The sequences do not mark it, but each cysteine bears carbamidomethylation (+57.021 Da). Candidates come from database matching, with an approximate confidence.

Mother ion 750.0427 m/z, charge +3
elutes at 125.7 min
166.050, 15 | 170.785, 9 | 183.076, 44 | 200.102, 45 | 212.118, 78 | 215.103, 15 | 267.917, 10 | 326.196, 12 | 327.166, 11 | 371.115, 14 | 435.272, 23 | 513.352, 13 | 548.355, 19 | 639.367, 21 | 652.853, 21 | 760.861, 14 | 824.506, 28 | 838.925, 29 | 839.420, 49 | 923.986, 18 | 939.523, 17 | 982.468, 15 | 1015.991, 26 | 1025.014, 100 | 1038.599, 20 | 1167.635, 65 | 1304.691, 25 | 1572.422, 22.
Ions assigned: 435.27 y3 | 548.36 y4 | 824.51 y6 | 939.52 y7 | 1038.60 y8 | 1167.64 y9 | 1304.69 y10 | 652.85 y10²⁺ | 838.93 y13²⁺ | 923.99 y15²⁺ | 1025.01 y17²⁺ | 200.10 b2 | 1015.99 y17-H2O²⁺ | 183.08 b2-NH3 | 215.10 internal VD | 839.42 y13²⁺ iso1
Best candidate: AQSDGIWGEHEVDYILFLR (0.99)
Modifications: none; Formula: C103H150N26O31; Calculated monoisotopic mass: 2247.0960 Da; Cleavages seen: 10 of 18; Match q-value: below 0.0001; Organism: Mus musculus; Measured neutral mass: 2247.106 Da

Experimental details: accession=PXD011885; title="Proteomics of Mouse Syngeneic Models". Organism: Mus musculus. Sample details: strain: 4T1; tumor type: breast cancer; extract: membrane-enriched fraction. The protease used was trypsin. The spectra come from Q Exactive, and fragmentation was by HCD.